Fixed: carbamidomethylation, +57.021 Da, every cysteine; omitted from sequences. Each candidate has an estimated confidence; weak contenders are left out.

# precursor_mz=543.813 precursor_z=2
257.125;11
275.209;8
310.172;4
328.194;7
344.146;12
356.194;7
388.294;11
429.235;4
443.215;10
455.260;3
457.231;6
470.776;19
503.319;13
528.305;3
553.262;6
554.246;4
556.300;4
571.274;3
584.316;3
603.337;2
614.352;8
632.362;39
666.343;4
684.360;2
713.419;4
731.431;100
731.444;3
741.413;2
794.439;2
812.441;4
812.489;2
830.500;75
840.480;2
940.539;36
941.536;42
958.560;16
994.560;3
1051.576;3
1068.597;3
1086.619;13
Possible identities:
- GAQVVEDIKK (confident)
Elemental formula: C47H83N13O16; Theoretical neutral mass: 1085.6081 Da; Intensity explained: 86%; Measured neutral mass: 1085.611 Da; Order taken from the database: G1-A2
Matched peaks:
257.125;11 (b(3))
275.209;8 (y(2))
310.172;4 (?)
328.194;7 (?)
344.146;12 (VED internal)
356.194;7 (b(4))
388.294;11 (y(3))
429.235;4 (?)
443.215;10 (VVED internal)
455.260;3 (b(5))
457.231;6 (VEDI internal)
470.776;19 (y(8)-18^2+)
503.319;13 (y(4))
528.305;3 (?)
553.262;6 (?)
554.246;4 (?)
556.300;4 (?)
571.274;3 (?)
584.316;3 (?)
603.337;2 (?)
614.352;8 (y(5)-18)
632.362;39 (y(5))
666.343;4 (?)
684.360;2 (?)
713.419;4 (y(6)-18)
731.431;100 (y(6))
731.444;3 (?)
741.413;2 (?)
794.439;2 (?)
812.441;4 (?)
812.489;2 (y(7)-18)
830.500;75 (y(7))
840.480;2 (?)
940.539;36 (y(8)-18)
941.536;42 (y(8)-17)
958.560;16 (y(8))
994.560;3 (?)
1051.576;3 (?)
1068.597;3 (?)
1086.619;13 (precursor)

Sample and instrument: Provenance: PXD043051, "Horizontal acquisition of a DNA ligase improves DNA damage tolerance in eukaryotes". Species of origin: Adineta vaga. Sample conditions: material: whole animal soluble protein extract. Enzyme: trypsin. Analysis was carried out on timsTOF Pro.